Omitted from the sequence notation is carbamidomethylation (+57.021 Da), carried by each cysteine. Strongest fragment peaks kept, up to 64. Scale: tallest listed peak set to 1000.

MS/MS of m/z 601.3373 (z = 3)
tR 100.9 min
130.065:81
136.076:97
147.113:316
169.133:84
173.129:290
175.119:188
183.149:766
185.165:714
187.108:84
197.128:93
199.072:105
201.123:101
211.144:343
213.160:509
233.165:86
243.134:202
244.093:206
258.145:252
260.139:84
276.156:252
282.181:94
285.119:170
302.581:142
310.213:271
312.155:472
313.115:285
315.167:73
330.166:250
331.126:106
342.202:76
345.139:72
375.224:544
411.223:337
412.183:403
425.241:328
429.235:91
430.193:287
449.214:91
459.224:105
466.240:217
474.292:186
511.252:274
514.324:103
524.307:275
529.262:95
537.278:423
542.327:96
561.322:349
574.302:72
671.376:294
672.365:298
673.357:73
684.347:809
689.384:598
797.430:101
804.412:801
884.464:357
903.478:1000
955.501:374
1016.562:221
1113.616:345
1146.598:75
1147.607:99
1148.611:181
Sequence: VLESIFPIVDQSVVEK - 0.99
Modified residues: none
Error: +1.5 ppm
Share of listed intensity explained: 67%
Backbone bonds with an ion: 13 of 15
Taxon: Cajanus cajan
Neutral mass: 1800.990 Da
Peak annotations:
903.478 → y8
804.412 → y7
183.149 → int(PI-28)
185.165 → a2
689.384 → b6
375.224 → y3
213.160 → b2
312.155 → int(LES-18)
561.322 → y5
1113.616 → b10
211.144 → int(PI)
411.223 → b4-18
425.241 → int(PIVD)
147.113 → y1
671.376 → b6-18
173.129 → int(SI-28)
430.193 → int(VDQS)
313.115 → int(DQS-18)
524.307 → b5-18
310.213 → int(PIV)
276.156 → y2
258.145 → y2-18
330.166 → int(LES)
1016.562 → y9
244.093 → int(DQ)
243.134 → int(LE)
474.292 → y4
331.126 → int(DQS)
201.123 → int(SI)
429.235 → b4
187.108 → int(SV)
342.202 → b3
315.167 → int(QSV)

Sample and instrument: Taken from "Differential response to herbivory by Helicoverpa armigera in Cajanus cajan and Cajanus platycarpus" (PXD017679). The sample analysed here came from Cajanus cajan. The sample: material: leaf. Peptides were generated by digestion with trypsin. Instrument for these spectra: Q Exactive HF.